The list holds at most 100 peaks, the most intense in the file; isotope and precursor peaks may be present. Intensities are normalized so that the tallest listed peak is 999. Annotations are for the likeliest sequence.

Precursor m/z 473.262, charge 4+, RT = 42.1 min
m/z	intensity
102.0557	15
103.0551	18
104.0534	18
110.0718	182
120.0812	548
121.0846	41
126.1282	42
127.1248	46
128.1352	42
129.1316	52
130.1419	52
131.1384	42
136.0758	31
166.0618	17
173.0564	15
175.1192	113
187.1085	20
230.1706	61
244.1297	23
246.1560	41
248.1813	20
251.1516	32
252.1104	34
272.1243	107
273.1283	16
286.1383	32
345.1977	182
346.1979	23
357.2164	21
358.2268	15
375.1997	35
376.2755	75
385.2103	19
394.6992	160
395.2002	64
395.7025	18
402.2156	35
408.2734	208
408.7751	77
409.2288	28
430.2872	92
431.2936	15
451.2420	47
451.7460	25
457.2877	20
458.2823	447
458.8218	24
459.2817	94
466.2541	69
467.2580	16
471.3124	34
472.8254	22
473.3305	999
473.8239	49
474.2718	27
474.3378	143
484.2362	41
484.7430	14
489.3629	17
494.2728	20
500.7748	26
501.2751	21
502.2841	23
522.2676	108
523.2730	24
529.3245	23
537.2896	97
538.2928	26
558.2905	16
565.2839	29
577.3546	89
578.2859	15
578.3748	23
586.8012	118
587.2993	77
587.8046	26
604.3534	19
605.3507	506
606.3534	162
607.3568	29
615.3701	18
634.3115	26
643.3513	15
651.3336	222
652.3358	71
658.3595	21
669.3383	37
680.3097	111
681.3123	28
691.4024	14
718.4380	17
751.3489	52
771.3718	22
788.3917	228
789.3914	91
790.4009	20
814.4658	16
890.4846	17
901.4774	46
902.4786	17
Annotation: 175.1192 [y(1) +R]; 409.2288 [y(3) +PH]; 466.2541 [y(4) +G]; 537.2896 [y(5) +A]; 651.3336 [y(6) +N]; 788.3917 [y(7) +H]; 394.6992 [y(7)^2]; 901.4774 [y(8) +I]; 451.2420 [y(8)^2]; 500.7748 [y(9)^2 +V]; 558.2905 [y(10)^2 +D]; 586.8012 [y(11)^2 +G]; 345.1977 [b(1) +(+229.16)-D]; 458.2823 [b(2) +L]; 605.3507 [b(3) +F]; 718.4380 [b(4) +I]; 890.4846 [b(6) +GD]; 634.3115 [y(6)-17]; 771.3718 [y(7)-17]; 578.2859 [y(11)-17^2]; 430.2872 [a(2)]; 577.3546 [a(3)]; 173.0564 [internal-GD]; 251.1516 [internal-IH]; 252.1104 [internal-HN]; 272.1243 [internal-GDV]; 286.1383 [internal-IGD]; 385.2103 [internal-IGDV]; 110.0718 [Imm-H]; 120.0812 [Imm-F]; 230.1706 [tag ion]; 126.1282 [reporter]; 127.1248 [reporter]; 128.1352 [reporter]; 129.1316 [reporter]; 130.1419 [reporter]; 131.1384 [reporter]; 121.0846 [Imm-F M+1]; 273.1283 [internal-GDV M+1]; 346.1979 [b(1) M+1]; 395.2002 [y(7)^2 M+1]; 395.7025 [y(7)^2 M+2]; 431.2936 [a(2) M+1]; 451.7460 [y(8)^2 M+1]; 459.2817 [b(2) M+1]; 467.2580 [y(4) M+1]; 501.2751 [y(9)^2 M+1]; 538.2928 [y(5) M+1]; 587.2993 [y(11)^2 M+1]; 587.8046 [y(11)^2 M+2]; 606.3534 [b(3) M+1]; 607.3568 [b(3) M+2]; 652.3358 [y(6) M+1]; 789.3914 [y(7) M+1]; 790.4009 [y(7) M+2]; 902.4786 [y(8) M+1]
Rank 1: (+229.16)-DLFIGDVIHNAGPHR 0.99
Modifications: a TMT 6/10/11-plex tag on the N-terminus
Elemental formula: C82[13C]4H133N24[15N]O23
Share of listed intensity explained: 64%
Cleavages seen: 13 of 14
Protein match: Hexosyltransferase (B3gnt2, A6JQ57)
Taxon: Rattus norvegicus
Observed mass: 1889.019 Da
Apparently also in the isolation window: (+229.16)-GDYDAFFEAR/3 at m/z 473.90, with 246.1560 [y(2)]; 375.1997 [y(3)]; 522.2676 [y(4)]; 565.2839 [b(3)]; 669.3383 [y(5)]; 680.3097 [b(4)]; 751.3489 [b(5)]

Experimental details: Source organism: Rattus norvegicus. Enzyme: trypsin. How were the spectra acquired? On Q Exactive HF, using HCD.